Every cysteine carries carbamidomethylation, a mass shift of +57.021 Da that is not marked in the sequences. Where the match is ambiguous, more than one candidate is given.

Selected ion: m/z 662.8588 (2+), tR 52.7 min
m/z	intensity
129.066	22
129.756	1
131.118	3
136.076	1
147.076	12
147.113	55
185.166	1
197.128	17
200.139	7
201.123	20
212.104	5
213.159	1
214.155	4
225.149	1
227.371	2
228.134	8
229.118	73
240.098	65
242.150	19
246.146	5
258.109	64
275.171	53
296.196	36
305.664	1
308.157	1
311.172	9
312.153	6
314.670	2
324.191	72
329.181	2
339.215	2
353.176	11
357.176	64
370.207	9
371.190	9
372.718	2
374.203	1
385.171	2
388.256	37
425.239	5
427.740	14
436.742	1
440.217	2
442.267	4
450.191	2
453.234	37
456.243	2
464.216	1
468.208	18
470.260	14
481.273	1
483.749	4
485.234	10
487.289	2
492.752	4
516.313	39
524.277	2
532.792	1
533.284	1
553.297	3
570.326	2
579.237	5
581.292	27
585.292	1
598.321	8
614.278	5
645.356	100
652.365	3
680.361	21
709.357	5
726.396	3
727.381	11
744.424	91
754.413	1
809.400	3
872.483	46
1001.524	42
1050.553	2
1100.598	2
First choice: [Gln->pyro-Glu]-QLVEQVEQIQK
Confidence: secure, 99%
Formula: C58H97N15O20
Calculated monoisotopic mass: 1323.7034 Da
Intensity explained: 87%
Cleavages seen: 9 of 10
Taxon: Homo sapiens
Precursor neutral mass: 1323.703 Da
Interpreted peaks:
y5 645.356
y6 744.424
int(VE) 229.118
b3 324.191
int(EQ-H2O) 240.098
int(VEQ) 357.176
int(EQ) 258.109
y1 147.113
y2 275.171
y7 872.483
y8 1001.524
y4 516.313
b4 453.234
y3 388.256
a3 296.196
b5 581.292
b6 680.361
int(VE-CO) 201.123
int(QI) 242.150
a2 197.128
int(LVEQ) 470.260
y7-H2O²⁺ 427.740
int(QVEQ) 485.234
int(EQI) 371.190
int(QIQ) 370.207
int(QV) 228.134
int(QV-CO) 200.139
a4 425.239
int(QI-CO) 214.155
y8-NH3²⁺ 492.752
a6 652.365
a5 553.297
b7 809.400
b9 1050.553
y6²⁺ 372.718
y5-NH3²⁺ 314.670
y9 1100.598
int(VEQV) 456.243
y7²⁺ 436.742
int(LV-CO) 185.166
int(LV) 213.159

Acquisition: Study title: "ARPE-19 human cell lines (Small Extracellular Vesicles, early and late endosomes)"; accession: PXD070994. Organism of origin: Homo sapiens. Conditions of this sample: strain: ARPE-19; material: late endosomes; genotype: wild type. Digestion: trypsin. MS used: Q Exactive HF.